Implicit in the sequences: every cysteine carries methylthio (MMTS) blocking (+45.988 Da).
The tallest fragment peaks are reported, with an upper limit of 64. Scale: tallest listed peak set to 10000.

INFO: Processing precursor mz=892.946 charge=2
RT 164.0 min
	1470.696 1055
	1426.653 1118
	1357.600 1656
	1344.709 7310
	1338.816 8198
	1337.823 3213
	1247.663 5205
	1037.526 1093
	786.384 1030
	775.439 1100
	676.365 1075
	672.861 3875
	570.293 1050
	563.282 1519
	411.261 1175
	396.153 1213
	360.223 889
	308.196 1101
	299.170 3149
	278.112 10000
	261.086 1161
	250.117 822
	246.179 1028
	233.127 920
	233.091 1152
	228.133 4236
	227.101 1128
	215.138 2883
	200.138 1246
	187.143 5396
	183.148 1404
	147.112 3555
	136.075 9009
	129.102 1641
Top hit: YNYPPIFDVLWTEK (99%)
Modified residues: none
Formula: C88H121N17O23
Matched intensity: 54%
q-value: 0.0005
Protein match: Midasin (MDN1, Q12019)
Protein positions: 2752-2765
Observed mass: 1783.877 Da
Residues whose order the peaks leave open: Y1-N2, P5-I6, F7-D8, W11-E13
Fragment ions:
| m/z | ion |
|---|---|
| 129.102 | y1-H2O |
| 136.075 | imm(Y) |
| 147.112 | y1 |
| 250.117 | a2 |
| 261.086 | b2-NH3 |
| 278.112 | b2 |
| 308.196 | int. PPI |
| 563.282 | y4 |
| 570.293 | int. PPIFD |
| 672.861 | y11++ |
| 676.365 | y5 |
| 775.439 | y6 |
| 1037.526 | y8 |
| 1247.663 | y10 |
| 1344.709 | y11 |

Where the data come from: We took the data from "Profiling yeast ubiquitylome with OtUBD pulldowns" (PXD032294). Organism of origin: Saccharomyces cerevisiae. Recorded for this sample: material: whole cell lysate, affinity pulldown eluate; medium: YPD; time: mid-exponential phase. Protein cleavage by trypsin. The instrument was Q Exactive.